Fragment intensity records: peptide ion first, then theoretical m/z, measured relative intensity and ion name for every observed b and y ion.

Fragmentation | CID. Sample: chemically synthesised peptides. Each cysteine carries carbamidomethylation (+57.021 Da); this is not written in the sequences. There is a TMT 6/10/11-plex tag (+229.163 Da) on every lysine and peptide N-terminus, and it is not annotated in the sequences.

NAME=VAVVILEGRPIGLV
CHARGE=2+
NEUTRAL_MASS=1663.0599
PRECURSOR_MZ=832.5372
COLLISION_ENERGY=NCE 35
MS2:
[773.998, 1000] b13++
[688.945, 461] b11++
[632.403, 259] b10++
[711.451, 101] y7
[717.456, 101] b12++
[632.903, 67] y12++
[953.578, 67] y9
[598.413, 45] b4
[499.344, 34] b3
[583.369, 34] y11++
[1165.730, 34] y11
[1166.746, 34] b9
[329.239, 22] b1
[400.276, 22] b2
[668.422, 22] y13++
[1066.662, 22] y10
[1264.799, 22] y12
[1335.836, 22] y13
[498.329, 11] y5
[654.430, 11] y6
[840.494, 11] y8
[1376.883, 11] b11
$$$$

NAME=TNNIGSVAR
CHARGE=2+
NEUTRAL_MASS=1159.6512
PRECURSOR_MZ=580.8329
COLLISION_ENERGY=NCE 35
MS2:
[559.304, 1000] b3
[986.547, 690] b8
[915.510, 500] b7
[816.441, 440] b6
[830.448, 390] y8
[672.388, 360] b4
[489.278, 290] y5
[729.409, 250] b5
[175.119, 230] y1
[716.405, 190] y7
[331.218, 140] b1
[445.261, 140] b2
[602.362, 140] y6
[301.685, 80] y6++
[432.257, 80] y4
[345.224, 70] y3
[246.156, 50] y2
[358.706, 20] y7++
[245.143, 10] y5++
$$$$

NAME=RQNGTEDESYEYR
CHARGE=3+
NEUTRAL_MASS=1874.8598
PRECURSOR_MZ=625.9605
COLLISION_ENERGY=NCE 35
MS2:
[515.759, 1000] b7++
[769.850, 810] b11++
[338.182, 550] y2
[846.363, 260] y6
[458.246, 160] b6++
[717.320, 160] y5
[467.225, 130] y3
[705.328, 120] b10++
[851.381, 120] b12++
[580.281, 110] b8++
[961.390, 90] y7
[630.288, 40] y4
[1090.432, 30] y8
[314.690, 20] b3++
[343.201, 20] b4++
[359.164, 20] y5++
[386.271, 20] b1
[393.725, 20] b5++
[514.330, 10] b2
[623.797, 10] b9++
[681.776, 10] y11++
[915.485, 10] b6
[1030.511, 10] b7
$$$$

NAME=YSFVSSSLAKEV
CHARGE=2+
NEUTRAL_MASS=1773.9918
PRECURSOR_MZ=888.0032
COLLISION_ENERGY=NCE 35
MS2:
[829.464, 1000] b11++
[764.942, 340] b10++
[1049.604, 250] y8
[726.402, 210] b4
[813.434, 180] b5
[788.508, 170] y5
[627.334, 160] b3
[675.424, 110] y4
[1148.672, 110] y9
[1382.773, 110] y11
[393.234, 80] b1
[962.572, 80] y7
[480.266, 70] b2
[604.387, 70] y3
[1171.620, 60] b9
[987.498, 50] b7
[1100.583, 50] b8
[1295.741, 50] y10
[875.540, 40] y6
[900.466, 20] b6
[481.790, 10] y7++
[691.890, 10] y11++
$$$$

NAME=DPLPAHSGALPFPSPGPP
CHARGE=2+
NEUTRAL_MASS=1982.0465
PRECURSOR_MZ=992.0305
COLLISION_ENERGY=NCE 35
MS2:
[1188.657, 1000] b10
[795.404, 600] y8
[1432.779, 520] b12
[934.499, 350] b17++
[367.198, 320] y4
[885.972, 320] b16++
[716.893, 220] b12++
[551.282, 210] y6
[1638.864, 190] y17
[1616.863, 180] b14
[1075.573, 170] b9
[594.832, 150] b10++
[860.483, 150] b6
[538.290, 130] b9++
[345.197, 120] b1
[857.462, 120] b15++
[947.515, 120] b7
[1285.710, 120] b11
[808.935, 110] b14++
[555.334, 100] b3
[908.488, 100] y9
[1428.727, 100] y15
[765.419, 90] b13++
[643.359, 80] b11++
[698.351, 80] y7
[442.250, 70] b2
[723.424, 60] b5
[819.936, 60] y17++
[1529.831, 60] b13
[1541.811, 60] y16
[454.230, 30] y5
[652.387, 30] b4
[714.867, 30] y15++
[1123.578, 30] y12
[1260.637, 30] y13
[1770.938, 30] b16
[771.409, 20] y16++
[1004.536, 20] b8
[1036.546, 10] y11
$$$$

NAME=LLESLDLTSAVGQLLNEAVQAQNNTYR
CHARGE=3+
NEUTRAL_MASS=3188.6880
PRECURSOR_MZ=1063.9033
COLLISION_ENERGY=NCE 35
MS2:
[1013.608, 1000] b7
[866.411, 520] y7
[994.470, 510] y8
[795.374, 410] y6
[995.011, 400] y18++
[1371.793, 380] b11
[667.316, 330] y5
[1093.538, 220] y9
[1114.656, 170] b8
[553.273, 160] y4
[1164.576, 160] y10
[785.497, 140] b5
[1556.873, 140] b13
[1407.661, 120] y12
[1272.725, 110] b10
[1428.815, 110] b12
[439.230, 80] y3
[585.381, 80] b3
[582.791, 70] y10++
[900.524, 70] b6
[1783.041, 70] b15
[959.492, 60] y17++
[1145.593, 60] y21++
[1201.688, 60] b9
[1669.957, 60] b14
[1293.618, 50] y11
[456.338, 40] b2
[672.413, 40] b4
[1367.686, 40] y25++
[1520.745, 40] y13
[338.182, 30] y2
[760.876, 30] y13++
[817.418, 30] y14++
[1038.527, 30] y19++
[1203.106, 30] y22++
[343.254, 20] b1
[909.958, 20] y16++
[1259.648, 20] y23++
[1303.164, 20] y24++
[1424.228, 20] y26++
[1897.084, 20] b16
[647.313, 10] y11++
[704.334, 10] y12++
[1633.829, 10] y14
[1818.909, 10] y16
$$$$

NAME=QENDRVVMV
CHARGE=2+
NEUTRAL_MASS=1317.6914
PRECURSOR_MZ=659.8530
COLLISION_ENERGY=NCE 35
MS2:
[716.341, 1000] b4
[603.365, 960] y5
[601.314, 900] b3
[535.793, 580] b7++
[436.725, 460] b5++
[486.259, 290] b6++
[487.271, 290] b2
[832.435, 240] y7
[358.229, 180] b1
[961.477, 180] y8
[1070.579, 100] b7
[249.127, 70] y2
[718.392, 70] y6
[971.511, 30] b6
[481.242, 20] y8++
[872.442, 20] b5
[1201.620, 10] b8
$$$$

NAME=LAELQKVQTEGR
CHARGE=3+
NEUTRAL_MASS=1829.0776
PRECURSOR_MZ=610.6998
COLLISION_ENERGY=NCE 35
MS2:
[799.980, 1000] b10++
[571.371, 410] b6++
[644.383, 350] y9++
[684.934, 310] b8++
[828.490, 260] b11++
[744.423, 240] y11++
[232.140, 200] y2
[543.334, 200] b3
[620.905, 200] b7++
[735.458, 180] b9++
[590.289, 130] y5
[343.254, 90] b1
[708.904, 90] y10++
[587.841, 60] y8++
[656.418, 60] b4
[414.291, 50] b2
[523.811, 50] y7++
[689.358, 50] y6
[784.477, 50] b5
[462.231, 30] y4
[231.619, 20] y4++
[361.183, 10] y3
[1046.616, 10] y7
$$$$